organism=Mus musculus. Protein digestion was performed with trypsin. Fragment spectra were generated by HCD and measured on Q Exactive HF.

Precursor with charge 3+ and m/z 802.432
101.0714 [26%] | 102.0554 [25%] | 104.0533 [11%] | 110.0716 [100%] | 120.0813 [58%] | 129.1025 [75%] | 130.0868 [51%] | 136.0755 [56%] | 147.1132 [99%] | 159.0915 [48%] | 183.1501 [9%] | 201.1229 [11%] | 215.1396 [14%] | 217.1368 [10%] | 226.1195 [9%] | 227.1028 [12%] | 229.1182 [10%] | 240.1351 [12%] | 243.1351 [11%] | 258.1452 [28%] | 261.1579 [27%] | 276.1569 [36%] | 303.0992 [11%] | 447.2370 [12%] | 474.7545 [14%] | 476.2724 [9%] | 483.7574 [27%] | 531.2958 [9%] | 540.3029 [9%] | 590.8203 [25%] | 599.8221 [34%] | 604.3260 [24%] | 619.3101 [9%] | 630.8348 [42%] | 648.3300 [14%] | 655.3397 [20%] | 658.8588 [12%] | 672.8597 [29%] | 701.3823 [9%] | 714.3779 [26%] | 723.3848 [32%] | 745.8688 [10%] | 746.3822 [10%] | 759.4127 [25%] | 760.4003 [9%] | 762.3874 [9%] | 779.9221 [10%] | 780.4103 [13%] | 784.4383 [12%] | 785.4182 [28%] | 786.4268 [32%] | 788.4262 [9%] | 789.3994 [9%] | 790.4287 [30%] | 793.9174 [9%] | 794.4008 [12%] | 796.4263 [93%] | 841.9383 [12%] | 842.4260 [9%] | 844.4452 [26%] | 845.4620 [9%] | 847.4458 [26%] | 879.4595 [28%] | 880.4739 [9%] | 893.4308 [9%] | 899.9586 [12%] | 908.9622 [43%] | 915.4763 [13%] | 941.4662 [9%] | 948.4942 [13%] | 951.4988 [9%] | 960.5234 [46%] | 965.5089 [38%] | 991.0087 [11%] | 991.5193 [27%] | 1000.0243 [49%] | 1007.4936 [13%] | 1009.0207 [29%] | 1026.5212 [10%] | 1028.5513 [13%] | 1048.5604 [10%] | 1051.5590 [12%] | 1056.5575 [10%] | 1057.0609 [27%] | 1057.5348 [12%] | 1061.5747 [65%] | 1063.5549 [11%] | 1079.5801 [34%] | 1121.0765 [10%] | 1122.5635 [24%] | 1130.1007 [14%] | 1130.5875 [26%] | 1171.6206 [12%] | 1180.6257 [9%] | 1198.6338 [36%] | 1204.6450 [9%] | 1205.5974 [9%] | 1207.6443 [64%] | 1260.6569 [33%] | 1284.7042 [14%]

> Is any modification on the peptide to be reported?
No, none.

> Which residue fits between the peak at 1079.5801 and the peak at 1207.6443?
With a residue mass of 128.0586, glutamine (Q) matches the gap of 128.0642.

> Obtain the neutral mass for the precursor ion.
Result 2404.274 Da; calc: (m/z − 1.00728) × 3.

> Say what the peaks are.
| m/z | ion |
|---|---|
| 147.11 | y1 |
| 276.16 | y2 |
| 476.27 | y4 |
| 847.45 | y7 |
| 960.52 | y8 |
| 1061.57 | y9 |
| 531.30 | y9²⁺ |
| 1198.63 | y10 |
| 599.82 | y10²⁺ |
| 759.41 | y19³⁺ |
| 243.14 | b2 |
| 879.46 | b7 |
| 483.76 | b8²⁺ |
| 1079.58 | b9 |
| 540.30 | b9²⁺ |
| 1207.64 | b10 |
| 604.33 | b10²⁺ |
| 672.86 | b11²⁺ |
| 723.38 | b12²⁺ |
| 779.92 | b13²⁺ |
| 844.45 | b14²⁺ |
| 908.96 | b15²⁺ |
| 965.51 | b16²⁺ |
| 1009.02 | b17²⁺ |
| 1130.10 | b19²⁺ |
| 129.10 | y1-H2O |
| 130.09 | y1-NH3 |
| 258.15 | y2-H2O |
| 701.38 | y6-NH3 |
| 1180.63 | y10-H2O |
| 590.82 | y10-H2O²⁺ |
| 655.34 | y11-NH3²⁺ |
| 948.49 | b8-H2O |
| 474.75 | b8-H2O²⁺ |
| 714.38 | b12-H2O²⁺ |
| 899.96 | b15-H2O²⁺ |
| 1000.02 | b17-H2O²⁺ |
| 1056.56 | b18-H2O²⁺ |
| 1057.06 | b18-NH3²⁺ |
| 1121.08 | b19-H2O²⁺ |
| 102.06 | a1 |
| 215.14 | a2 |
| 796.43 | precursor-H2O³⁺ |
| 201.12 | internal-SL |
| 101.07 | imm(Q) |
| 110.07 | imm(H) |

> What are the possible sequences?
ELRHLTESLQHTLEELSIEK [0.98]